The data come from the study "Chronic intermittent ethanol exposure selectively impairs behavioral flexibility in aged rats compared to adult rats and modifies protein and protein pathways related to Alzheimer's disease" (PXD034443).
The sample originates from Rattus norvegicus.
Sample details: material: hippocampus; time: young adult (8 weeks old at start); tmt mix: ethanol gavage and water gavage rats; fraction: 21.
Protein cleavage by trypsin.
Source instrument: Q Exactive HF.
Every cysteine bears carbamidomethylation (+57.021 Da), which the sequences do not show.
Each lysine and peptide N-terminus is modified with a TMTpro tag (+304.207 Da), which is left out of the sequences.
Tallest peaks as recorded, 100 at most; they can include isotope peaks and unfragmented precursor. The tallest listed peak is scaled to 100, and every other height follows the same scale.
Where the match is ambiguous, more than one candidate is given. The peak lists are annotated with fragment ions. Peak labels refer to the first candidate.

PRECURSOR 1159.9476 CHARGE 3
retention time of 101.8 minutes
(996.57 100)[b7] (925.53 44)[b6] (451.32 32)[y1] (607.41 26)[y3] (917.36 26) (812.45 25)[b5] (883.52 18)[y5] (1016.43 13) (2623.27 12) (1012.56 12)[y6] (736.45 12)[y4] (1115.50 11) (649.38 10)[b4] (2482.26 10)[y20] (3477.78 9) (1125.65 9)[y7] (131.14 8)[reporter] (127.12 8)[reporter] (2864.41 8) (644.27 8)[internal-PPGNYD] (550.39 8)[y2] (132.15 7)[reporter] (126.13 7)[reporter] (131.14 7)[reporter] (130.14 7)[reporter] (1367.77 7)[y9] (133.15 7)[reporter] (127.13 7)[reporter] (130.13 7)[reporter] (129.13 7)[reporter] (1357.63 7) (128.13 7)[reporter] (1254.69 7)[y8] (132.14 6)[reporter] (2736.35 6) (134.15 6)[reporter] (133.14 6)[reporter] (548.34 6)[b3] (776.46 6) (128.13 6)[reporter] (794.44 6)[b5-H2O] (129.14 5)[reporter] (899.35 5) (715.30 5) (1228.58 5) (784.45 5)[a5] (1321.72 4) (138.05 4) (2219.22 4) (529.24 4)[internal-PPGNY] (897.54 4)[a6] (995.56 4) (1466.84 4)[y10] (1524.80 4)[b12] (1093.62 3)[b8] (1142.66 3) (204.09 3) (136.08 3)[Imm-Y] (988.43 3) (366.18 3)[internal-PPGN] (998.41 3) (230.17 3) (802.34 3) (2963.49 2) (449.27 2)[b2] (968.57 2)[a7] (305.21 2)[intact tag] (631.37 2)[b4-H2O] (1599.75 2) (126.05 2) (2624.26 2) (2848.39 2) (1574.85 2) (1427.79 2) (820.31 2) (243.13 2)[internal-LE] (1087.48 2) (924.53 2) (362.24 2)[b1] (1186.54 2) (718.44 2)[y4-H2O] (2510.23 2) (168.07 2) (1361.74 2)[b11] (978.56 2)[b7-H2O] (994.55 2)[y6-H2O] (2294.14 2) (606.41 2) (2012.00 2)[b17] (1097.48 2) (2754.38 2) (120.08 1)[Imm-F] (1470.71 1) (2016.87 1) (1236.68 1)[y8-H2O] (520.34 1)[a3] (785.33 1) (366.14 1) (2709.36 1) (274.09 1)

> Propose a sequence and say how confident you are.
GSVTYIAPPGNYDASDVVLELEFEGVK
Posterior probability: 99%
Alternative assignments: n/a